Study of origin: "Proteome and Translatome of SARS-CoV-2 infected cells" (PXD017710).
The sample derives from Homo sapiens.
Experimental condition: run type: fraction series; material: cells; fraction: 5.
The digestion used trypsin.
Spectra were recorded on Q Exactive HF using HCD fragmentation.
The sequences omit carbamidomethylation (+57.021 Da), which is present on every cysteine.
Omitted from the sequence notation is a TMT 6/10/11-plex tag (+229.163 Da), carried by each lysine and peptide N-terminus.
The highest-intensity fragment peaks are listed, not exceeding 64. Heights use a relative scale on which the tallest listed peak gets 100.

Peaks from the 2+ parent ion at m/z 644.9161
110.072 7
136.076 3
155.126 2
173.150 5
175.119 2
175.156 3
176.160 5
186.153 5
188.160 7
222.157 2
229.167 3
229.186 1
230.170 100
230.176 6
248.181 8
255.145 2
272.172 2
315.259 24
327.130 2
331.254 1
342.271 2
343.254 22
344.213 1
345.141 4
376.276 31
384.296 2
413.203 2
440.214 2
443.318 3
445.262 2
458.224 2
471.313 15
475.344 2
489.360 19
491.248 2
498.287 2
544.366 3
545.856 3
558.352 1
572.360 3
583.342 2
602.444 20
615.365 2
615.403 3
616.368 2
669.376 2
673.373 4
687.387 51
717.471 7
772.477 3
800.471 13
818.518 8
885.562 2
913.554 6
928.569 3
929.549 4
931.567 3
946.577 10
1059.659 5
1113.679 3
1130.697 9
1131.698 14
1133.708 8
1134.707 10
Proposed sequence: IQTDILK
How sure: 0.70
Lower-ranked matches: LQTDLLK (confidence 0.30)
The I/L forms fit the peaks equally well.
Neutral mass: 1287.818 Da
Fragment ions (first sequence): 376.276 = y1, 489.360 = y2, 602.444 = y3, 717.471 = y4, 818.518 = y5, 946.577 = y6, 343.254 = b1, 471.313 = b2, 572.360 = b3, 687.387 = b4, 800.471 = b5, 913.554 = b6, 928.569 = y6-H2O, 929.549 = y6-NH3, 669.376 = b4-H2O, 315.259 = a1, 443.318 = a2, 544.366 = a3, 772.477 = a5, 885.562 = a6, 327.130 = QTD-H2O internal, 345.141 = QTD internal, 458.224 = QTDI internal, 230.170 = intact tag